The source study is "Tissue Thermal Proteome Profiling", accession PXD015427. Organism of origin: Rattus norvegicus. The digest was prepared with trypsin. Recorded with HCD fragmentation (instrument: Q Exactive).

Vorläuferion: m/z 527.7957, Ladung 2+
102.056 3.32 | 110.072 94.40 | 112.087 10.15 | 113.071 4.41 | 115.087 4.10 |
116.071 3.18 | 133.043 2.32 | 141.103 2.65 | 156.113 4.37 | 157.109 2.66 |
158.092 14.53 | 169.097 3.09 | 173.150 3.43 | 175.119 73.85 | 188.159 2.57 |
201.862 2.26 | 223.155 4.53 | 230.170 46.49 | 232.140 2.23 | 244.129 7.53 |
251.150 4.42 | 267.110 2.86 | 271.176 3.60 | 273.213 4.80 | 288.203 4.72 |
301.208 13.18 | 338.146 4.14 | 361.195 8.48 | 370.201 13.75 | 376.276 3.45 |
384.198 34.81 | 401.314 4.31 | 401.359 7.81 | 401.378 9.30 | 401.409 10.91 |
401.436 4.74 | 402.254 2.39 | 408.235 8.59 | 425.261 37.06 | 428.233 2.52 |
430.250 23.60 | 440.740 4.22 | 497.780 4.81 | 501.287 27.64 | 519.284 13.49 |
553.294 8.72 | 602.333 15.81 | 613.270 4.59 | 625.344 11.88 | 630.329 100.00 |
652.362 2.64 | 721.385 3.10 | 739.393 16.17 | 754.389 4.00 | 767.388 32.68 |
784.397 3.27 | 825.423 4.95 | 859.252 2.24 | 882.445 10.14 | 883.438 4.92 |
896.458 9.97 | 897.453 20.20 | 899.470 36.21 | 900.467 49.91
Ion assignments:
| m/z | ion |
|---|---|
| 175.119 | y1 |
| 288.203 | y2 |
| 425.261 | y3 |
| 625.344 | y5 |
| 754.389 | y6 |
| 301.208 | b1 |
| 430.250 | b2 |
| 501.287 | b3 |
| 630.329 | b4 |
| 767.388 | b5 |
| 384.198 | b5++ |
| 440.740 | b6++ |
| 157.109 | y1-H2O |
| 158.092 | y1-NH3 |
| 271.176 | y2-NH3 |
| 408.235 | y3-NH3 |
| 273.213 | a1 |
| 402.254 | a2 |
| 602.333 | a4 |
| 739.393 | a5 |
| 519.284 | precursor-NH3++ |
| 223.155 | int(HL-CO) |
| 251.150 | int(HL) |
| 267.110 | int(EH) |
| 338.146 | int(AEH) |
| 102.056 | immonium E |
| 110.072 | immonium H |
| 112.087 | immonium R-NH3 |
| 230.170 | intact tag |
What it could be: {"[TMT6plex]-AEAEHLR": "99%"}
Molecular formula: C42[13C]4H76N13[15N]O14
Share of listed intensity explained: 69%
Backbone bonds with an ion: 6 of 6
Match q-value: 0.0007
Protein match: Homer protein homolog 3 (Homer3, Q9Z2X5)
Location: 221-227
Organism: Rattus norvegicus
Precursor neutral mass: 1053.577 Da
Order not shown by the fragments: none